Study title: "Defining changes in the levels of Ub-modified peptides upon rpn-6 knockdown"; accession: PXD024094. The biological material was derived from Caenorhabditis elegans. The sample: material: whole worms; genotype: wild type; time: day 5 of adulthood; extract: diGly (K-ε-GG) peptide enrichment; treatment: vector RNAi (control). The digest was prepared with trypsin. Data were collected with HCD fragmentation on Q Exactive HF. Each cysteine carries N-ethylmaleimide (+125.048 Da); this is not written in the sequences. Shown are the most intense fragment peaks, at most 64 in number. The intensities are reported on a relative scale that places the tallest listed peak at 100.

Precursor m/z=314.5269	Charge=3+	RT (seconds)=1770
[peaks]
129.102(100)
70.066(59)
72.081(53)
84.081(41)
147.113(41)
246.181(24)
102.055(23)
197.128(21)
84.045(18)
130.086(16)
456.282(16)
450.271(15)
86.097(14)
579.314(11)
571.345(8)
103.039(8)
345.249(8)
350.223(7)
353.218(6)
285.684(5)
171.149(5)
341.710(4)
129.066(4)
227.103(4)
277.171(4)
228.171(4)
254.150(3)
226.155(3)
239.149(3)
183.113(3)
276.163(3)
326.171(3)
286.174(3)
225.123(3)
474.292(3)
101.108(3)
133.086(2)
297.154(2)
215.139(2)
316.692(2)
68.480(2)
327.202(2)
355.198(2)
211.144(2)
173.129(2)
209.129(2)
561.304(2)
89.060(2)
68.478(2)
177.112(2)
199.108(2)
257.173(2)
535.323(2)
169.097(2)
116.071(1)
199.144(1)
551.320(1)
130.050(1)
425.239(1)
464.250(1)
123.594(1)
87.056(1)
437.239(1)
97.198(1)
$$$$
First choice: EIKPEVVK
Certainty: firm, 99%
PTMs: none | Formula: C43H76N10O13 | Precursor mass error: -0.5 ppm | Explained intensity: 86% | Bond coverage: 6 of 7 | Protein match: Vitellogenin-6 (vit-6, P18948) | Protein positions: 1118-1125 | Observed mass: 940.559 Da | Order taken from the database: E1-I2
Peaks accounted for:
129.102 → y1-H2O
70.066 → imm(P)
72.081 → imm(V)
84.081 → imm(K-NH3)
147.113 → y1
246.181 → y2
102.055 → a1
84.045 → imm(E-H2O)
130.086 → y1-NH3
456.282 → y4-H2O
450.271 → b4-H2O
86.097 → imm(L/I)
579.314 → b5-H2O
571.345 → y5
345.249 → y3
350.223 → y6(2+)
353.218 → b3-H2O
171.149 → internal VV-CO
341.710 → y6-NH3(2+)
227.103 → internal PE
277.171 → y5-H2O(2+)
228.171 → y2-H2O
226.155 → internal KP
326.171 → internal PEV
286.174 → y5(2+)
225.123 → b2-H2O
474.292 → y4
101.108 → imm(K)
215.139 → a2
355.198 → internal KPE
173.129 → y3(2+)
177.112 → b3-H2O(2+)
199.108 → internal PE-CO
199.144 → internal VV
425.239 → internal PEVV
123.594 → y2(2+)